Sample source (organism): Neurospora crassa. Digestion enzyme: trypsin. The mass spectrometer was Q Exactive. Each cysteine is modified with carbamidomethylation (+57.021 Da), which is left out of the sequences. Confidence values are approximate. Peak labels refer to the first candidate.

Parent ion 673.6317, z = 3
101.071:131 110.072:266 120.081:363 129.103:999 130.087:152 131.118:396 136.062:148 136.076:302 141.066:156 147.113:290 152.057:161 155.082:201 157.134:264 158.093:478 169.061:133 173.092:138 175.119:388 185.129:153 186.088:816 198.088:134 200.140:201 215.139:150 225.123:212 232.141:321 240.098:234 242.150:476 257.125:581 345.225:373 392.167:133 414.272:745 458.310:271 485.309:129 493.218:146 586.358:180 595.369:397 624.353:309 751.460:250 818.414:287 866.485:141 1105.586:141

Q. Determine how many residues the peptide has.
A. 19 residues.

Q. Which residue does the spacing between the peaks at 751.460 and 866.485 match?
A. gap=115.025; residue=aspartate (D); residue mass=115.027

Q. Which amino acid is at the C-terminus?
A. Arginine, symbol R.

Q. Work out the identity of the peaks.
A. 110.072 (Imm-H); 158.093 (a2); 169.061 (b2-NH3); 175.119 (y1); 186.088 (b2); 232.141 (y2); 240.098 (b3-NH3); 257.125 (b3); 345.225 (y3); 458.310 (y4); 595.369 (y5); 751.460 (y7); 866.485 (y8)

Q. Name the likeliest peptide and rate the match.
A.
- NAAIEGDT(ph)DGEDGVHILGR (prob. 99%)